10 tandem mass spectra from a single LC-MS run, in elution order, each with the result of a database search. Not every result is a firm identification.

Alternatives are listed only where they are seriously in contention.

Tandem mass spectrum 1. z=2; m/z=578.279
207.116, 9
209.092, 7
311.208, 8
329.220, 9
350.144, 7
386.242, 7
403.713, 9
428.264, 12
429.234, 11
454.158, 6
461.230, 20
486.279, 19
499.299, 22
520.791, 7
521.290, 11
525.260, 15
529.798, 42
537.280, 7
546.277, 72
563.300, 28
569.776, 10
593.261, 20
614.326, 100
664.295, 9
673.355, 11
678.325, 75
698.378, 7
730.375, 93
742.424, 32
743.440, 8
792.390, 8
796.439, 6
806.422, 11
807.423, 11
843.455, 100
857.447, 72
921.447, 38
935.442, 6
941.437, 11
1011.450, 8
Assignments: y6-CH4SO 614.326, y6 678.325, y5-NH3 546.277, y8-CH4SO 857.447, y8 921.447, y7-CH4SO 742.424, y5 563.300, y5-CH4SO 499.299, y8++ 461.230, b5 593.261, y4-CH4SO 428.264, y7 806.422, y7++ 403.713, b6 664.295, a2 207.116
Assignment: SFDKDAM[Oxidation]VAR
Conf.: 0.99
PTMs: oxidation on M7; Calculated monoisotopic mass: 1154.5390 Da; Intensity explained: 55%; Bonds covered: 5 of 9; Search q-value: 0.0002; Protein's organism: Homo sapiens; Neutral mass: 1154.543 Da; Residues whose order the peaks leave open: S1-F2, M7-R10

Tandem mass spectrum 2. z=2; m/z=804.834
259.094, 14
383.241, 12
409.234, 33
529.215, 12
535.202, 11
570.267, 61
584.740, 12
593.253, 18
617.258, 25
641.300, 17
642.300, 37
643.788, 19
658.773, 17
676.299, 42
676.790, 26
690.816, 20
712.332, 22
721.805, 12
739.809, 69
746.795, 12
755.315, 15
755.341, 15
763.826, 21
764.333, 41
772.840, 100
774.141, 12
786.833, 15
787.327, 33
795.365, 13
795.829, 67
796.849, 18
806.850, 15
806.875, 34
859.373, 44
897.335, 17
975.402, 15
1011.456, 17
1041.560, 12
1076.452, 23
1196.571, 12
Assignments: precursor-CH4SO++ 772.840, precursor-H2O++ 795.829, y4 570.267, y7 859.373, b5-H2O 617.258, y6 712.332, y10-H2O++ 593.253, y5 641.300, b7 897.335, y9-CH4SO 1011.456, b9-CH4SO 975.402, b2 259.094, y9-H2O++ 529.215
Assignment: EEFQTDM[Oxidation]AAHEER
Conf.: 0.75
Neutral mass: 1607.653 Da

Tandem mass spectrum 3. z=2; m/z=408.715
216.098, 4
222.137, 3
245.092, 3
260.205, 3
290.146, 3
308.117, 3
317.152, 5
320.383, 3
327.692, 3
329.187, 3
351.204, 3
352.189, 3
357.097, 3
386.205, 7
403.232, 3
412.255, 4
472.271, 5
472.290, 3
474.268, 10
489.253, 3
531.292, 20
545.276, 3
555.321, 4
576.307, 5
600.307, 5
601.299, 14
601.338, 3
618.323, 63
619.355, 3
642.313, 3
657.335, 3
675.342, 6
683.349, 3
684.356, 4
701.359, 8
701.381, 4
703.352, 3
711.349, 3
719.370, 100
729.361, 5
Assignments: y7 719.370, y6 618.323, y5 531.292, y6-NH3 601.299, y4 474.268, y7-H2O 701.359, y3-NH3 386.205, y6-H2O 600.307, int(SGA) 216.098, y3 403.232, y2 290.146, b7 642.313
Assignment: PTSGALDR
Conf.: 0.99
PTMs: none; Calculated monoisotopic mass: 815.4137 Da; Intensity explained: 71%; Bonds covered: 7 of 7; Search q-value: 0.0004; Protein's organism: Homo sapiens; Neutral mass: 815.415 Da; Residues whose order the peaks leave open: none

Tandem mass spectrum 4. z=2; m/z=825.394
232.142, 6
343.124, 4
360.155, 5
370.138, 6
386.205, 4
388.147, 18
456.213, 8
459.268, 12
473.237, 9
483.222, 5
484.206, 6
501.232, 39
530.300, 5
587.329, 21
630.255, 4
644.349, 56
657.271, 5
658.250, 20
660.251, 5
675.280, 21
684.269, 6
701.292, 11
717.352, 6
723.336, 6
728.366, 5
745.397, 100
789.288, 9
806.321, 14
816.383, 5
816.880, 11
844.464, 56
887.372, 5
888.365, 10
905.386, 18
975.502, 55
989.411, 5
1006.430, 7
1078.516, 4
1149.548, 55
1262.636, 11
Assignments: y8 745.397, y9 844.464, y7 644.349, y11 1149.548, y10 975.502, b5 501.232, y6 587.329, b6 675.280, b6-NH3 658.250, b4 388.147, b8 905.386, b7 806.321, y4 459.268, y12 1262.636, precursor-NH3++ 816.880, b8-NH3 888.365, a5 473.237, b7-NH3 789.288, b9 1006.430, b5-NH3 484.206, y14++ 717.352, y2 232.142, b4-H2O 370.138, b9-NH3 989.411, b6-H2O 657.271, precursor-H2O++ 816.383, b8-H2O 887.372, y8-NH3 728.366, b5-H2O 483.222, y5 530.300, int(TGNL) 386.205
Assignment: DTGNLC[Propionamide]MVTGGANLGR
Conf.: 0.99
PTMs: propionamide on C6; Calculated monoisotopic mass: 1648.7661 Da; Intensity explained: 92%; Bonds covered: 11 of 15; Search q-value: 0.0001; Protein's organism: Homo sapiens; Neutral mass: 1648.773 Da; Residues whose order the peaks leave open: D1-T2, G3-N4, N13-L14, G15-R16

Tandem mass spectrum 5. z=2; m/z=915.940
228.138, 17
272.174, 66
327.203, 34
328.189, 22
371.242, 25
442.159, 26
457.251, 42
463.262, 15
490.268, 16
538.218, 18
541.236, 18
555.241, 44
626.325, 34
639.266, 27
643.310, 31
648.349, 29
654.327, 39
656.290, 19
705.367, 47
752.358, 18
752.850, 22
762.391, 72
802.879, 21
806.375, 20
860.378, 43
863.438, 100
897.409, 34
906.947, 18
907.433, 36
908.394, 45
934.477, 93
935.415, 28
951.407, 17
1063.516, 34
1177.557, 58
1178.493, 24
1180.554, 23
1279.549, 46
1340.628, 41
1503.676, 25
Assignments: y8 863.438, y9 934.477, y7 762.391, y2 272.174, y11 1177.557, y6 705.367, b12-NH3 1279.549, y12 1340.628, b3 327.203, y10 1063.516, y5 648.349, y13 1503.676, y3 371.242, precursor-NH3++ 906.947, y13++ 752.358, b2 228.138, b4 490.268
Assignment: INVYYNEATGGNYVPR picked at isotope +1
Conf.: 0.65
Other possibilities: IN[Deamidated]VYYNEATGGNYVPR 0.25
The extra dalton could be deamidation or an isotope peak.
Protein's organism: Homo sapiens; Neutral mass: 1829.865 Da (M+1 peak)

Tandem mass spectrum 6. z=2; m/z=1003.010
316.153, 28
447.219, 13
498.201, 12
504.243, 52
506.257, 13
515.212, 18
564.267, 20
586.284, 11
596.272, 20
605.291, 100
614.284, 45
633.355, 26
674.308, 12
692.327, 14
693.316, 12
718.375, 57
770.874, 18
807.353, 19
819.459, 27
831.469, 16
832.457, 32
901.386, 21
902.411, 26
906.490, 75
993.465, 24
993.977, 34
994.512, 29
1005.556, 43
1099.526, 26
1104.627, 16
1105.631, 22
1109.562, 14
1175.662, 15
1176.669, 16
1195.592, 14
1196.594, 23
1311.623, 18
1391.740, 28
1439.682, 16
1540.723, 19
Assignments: y9 906.490, b6 614.284, y10 1005.556, int(VSE) 316.153, y14 1391.740, y8 819.459, y6 633.355, b11 1099.526, y11 13C 1105.631, b9 901.386, b6-H2O 596.272, b5 515.212, y11 1104.627, y12 13C 1176.669, y12 1175.662, a6 586.284
Assignment: EQAN[Deamidated]AVSEAVVSSVNTVATK
Conf.: 0.75
Other possibilities: EQ[Deamidated]ANAVSEAVVSSVNTVATK 0.15
Positional isomers that this scan does not fully resolve.
Protein's organism: Homo sapiens; Neutral mass: 2004.005 Da

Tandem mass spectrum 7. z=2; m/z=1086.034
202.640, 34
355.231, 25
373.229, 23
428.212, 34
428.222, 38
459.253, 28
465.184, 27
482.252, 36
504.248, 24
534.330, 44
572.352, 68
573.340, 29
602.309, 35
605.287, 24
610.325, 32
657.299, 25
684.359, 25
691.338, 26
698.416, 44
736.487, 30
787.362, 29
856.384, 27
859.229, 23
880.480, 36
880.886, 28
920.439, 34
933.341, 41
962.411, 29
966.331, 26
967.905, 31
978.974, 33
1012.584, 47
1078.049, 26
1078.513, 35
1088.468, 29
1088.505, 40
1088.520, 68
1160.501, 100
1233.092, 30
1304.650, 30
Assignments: b4 428.222, y10 920.439
Assignment: ERAAAAAAAAQMHAKNGGGSSSR picked at isotope +1
Conf.: 0.55
Other possibilities: VYGVADSC[Propionamide]TSLLSGRNRC[Propionamide]K 0.15
The evidence is split between these peptides.
Neutral mass: 2170.053 Da (M+1 peak)

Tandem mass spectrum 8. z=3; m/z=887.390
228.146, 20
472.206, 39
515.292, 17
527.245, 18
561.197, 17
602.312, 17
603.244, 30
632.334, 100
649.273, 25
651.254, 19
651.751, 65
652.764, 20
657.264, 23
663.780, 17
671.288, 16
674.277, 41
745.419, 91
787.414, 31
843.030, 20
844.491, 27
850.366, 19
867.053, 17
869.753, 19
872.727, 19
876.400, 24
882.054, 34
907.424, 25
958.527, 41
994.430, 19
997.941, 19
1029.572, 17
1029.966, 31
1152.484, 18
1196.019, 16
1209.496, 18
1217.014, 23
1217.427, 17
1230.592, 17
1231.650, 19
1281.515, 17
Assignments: no ion series assigned
Assignment: no reliable match
Neutral mass: 2659.148 Da

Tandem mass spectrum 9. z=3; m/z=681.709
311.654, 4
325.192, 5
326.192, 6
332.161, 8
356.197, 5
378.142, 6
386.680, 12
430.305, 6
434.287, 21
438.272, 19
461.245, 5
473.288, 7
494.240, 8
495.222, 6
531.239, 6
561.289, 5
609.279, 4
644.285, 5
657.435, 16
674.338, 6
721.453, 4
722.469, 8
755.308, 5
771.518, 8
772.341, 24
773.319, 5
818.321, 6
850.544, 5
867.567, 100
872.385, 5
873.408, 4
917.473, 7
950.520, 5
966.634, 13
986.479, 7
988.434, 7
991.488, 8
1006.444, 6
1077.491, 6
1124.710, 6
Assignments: y8 867.567, b8 772.341, y8++ 434.287, int(PLNL) 438.272, y6 657.435, y9 966.634, b10-H2O 988.434, b11 1077.491, y11 1124.710, y4 430.305, b10 1006.444, b7 644.285, b8-NH3 755.308, y8-NH3 850.544, b4 356.197
Assignment: LQGGGC[Propionamide]GQFSAVPLNLIGLK
Conf.: 0.90
PTMs: propionamide on C6; Calculated monoisotopic mass: 2042.0983 Da; Intensity explained: 61%; Bonds covered: 9 of 19; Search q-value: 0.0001; Protein's organism: Homo sapiens; Neutral mass: 2042.105 Da; Residues whose order the peaks leave open: L1-G4, G5-G7, P13-L14, N15-L16, I17-K20

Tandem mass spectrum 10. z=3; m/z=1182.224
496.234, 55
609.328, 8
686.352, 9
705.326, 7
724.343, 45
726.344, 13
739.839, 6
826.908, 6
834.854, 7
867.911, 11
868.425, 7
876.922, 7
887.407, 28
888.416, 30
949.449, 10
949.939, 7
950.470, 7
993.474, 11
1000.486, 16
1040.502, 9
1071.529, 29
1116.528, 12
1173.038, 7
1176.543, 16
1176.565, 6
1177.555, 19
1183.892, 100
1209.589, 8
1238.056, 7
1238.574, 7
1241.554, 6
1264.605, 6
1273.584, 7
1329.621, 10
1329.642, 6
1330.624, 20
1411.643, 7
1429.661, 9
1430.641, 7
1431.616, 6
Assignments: y3 496.234, y5 724.343, y14-NH3++ 888.416, y8 1071.529, y6 887.407, y7 1000.486, precursor-NH3+++ 1176.543, b16-H2O++ 867.911, b18-NH3++ 993.474, b17-H2O++ 949.449, b24++ 1329.621, y11 1429.661, y4 609.328, b21++ 1173.038, b16++ 876.922, b17-NH3++ 949.939, b16-NH3++ 868.425, y23++ 1411.643, y20++ 1241.554
Assignment: NATLSVHQLVENTDETYSIDNEALYDIC[Propionamide]FR
Conf.: 0.90
PTMs: propionamide on C28; Calculated monoisotopic mass: 3543.6464 Da; Intensity explained: 54%; Bonds covered: 11 of 29; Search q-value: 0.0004; Protein's organism: Homo sapiens; Neutral mass: 3543.650 Da; Residues whose order the peaks leave open: N1-H7, Q8-V10, E11-T16, Y17-I19, D20-N21, C28-R30

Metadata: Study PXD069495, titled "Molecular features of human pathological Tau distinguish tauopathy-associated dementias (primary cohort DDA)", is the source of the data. In terms of species, the sample is from Homo sapiens. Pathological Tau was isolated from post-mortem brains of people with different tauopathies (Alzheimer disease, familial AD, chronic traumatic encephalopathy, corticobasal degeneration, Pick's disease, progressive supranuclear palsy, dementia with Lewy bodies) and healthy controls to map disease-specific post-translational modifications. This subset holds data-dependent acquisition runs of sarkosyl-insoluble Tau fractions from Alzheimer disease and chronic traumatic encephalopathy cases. Experimental condition: material: cerebral cortex; clinical group: Alzheimer disease; extract: sarkosyl-insoluble fraction. The protein sample was treated with trypsin for digestion. Instrument | timsTOF Pro.